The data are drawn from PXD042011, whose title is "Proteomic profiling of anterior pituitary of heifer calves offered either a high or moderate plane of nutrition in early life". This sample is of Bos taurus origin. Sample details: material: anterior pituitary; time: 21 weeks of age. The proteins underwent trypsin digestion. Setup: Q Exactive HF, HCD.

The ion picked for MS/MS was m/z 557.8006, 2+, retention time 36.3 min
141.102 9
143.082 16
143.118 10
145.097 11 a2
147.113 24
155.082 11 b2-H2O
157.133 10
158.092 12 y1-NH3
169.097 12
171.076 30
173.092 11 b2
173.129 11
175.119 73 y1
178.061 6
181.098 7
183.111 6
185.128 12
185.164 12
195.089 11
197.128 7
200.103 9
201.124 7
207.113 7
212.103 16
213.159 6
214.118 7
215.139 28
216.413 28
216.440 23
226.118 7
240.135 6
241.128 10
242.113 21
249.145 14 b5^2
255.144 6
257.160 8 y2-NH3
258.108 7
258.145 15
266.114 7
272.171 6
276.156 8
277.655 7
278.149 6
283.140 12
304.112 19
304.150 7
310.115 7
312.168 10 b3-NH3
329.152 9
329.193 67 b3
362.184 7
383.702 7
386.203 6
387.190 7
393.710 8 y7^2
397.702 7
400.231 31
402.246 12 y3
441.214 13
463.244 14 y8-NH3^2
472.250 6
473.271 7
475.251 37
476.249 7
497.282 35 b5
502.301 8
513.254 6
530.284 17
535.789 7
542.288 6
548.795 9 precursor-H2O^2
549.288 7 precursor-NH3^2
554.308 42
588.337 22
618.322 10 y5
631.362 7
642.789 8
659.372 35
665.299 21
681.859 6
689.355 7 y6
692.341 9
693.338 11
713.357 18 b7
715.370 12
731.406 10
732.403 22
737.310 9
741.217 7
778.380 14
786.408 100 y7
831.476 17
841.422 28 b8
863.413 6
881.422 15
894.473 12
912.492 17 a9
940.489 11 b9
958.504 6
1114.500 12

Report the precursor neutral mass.
1113.587 Da; that is (m/z − 1.00728) times 2.

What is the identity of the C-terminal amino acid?
R (arginine).

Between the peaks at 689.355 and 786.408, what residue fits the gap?
Measured gap 97.053 versus residue mass 97.053: a match to proline (P).

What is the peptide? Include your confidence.
ATRPASEQVR 99%